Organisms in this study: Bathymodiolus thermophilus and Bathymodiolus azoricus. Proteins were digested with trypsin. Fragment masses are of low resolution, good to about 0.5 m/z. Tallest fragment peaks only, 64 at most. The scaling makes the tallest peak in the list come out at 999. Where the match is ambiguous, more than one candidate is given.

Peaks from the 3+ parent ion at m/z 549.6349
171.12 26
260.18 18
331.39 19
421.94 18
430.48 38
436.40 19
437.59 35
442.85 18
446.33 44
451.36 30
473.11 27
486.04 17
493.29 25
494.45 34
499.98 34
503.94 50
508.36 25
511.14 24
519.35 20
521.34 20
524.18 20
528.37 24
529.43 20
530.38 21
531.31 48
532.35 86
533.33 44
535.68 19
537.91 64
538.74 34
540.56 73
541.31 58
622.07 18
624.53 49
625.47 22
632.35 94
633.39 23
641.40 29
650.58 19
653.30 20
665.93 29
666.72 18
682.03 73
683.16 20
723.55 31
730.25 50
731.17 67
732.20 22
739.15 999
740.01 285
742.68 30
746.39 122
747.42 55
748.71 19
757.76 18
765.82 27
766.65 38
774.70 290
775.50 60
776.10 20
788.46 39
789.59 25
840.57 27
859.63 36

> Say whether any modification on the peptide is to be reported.
Modifications to report: none.

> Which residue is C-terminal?
That is lysine (K).

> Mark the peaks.
  446.33 y(4)
  632.35 y(5) +W
  746.39 y(6) +N
  859.63 y(7) +L
  503.94 y(8)²⁺ +F
  682.03 y(11)²⁺ +DKI
  739.15 y(12)²⁺ +N
  774.70 y(13)²⁺ +A
  171.12 b(2) +VA
  528.37 b(5) +NDK
  641.40 b(6) +I
  788.46 b(7) +F
  451.36 b(8)²⁺ +L
  508.36 b(9)²⁺ +N
  633.39 y(5)+i
  747.42 y(6)+i
  789.59 b(7)+i

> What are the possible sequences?
1. VANDKIFLNWDIAK 0.99

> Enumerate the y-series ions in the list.
y4, y5, y6, y7, y8, y11, y12 and y13.

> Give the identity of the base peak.
The ion y(12)²⁺ accounts for m/z 739.15: the last 12 residues (NDKIFLNWDIAK), charge 2+.

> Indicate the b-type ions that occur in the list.
b2, b5, b6, b7, b8 and b9.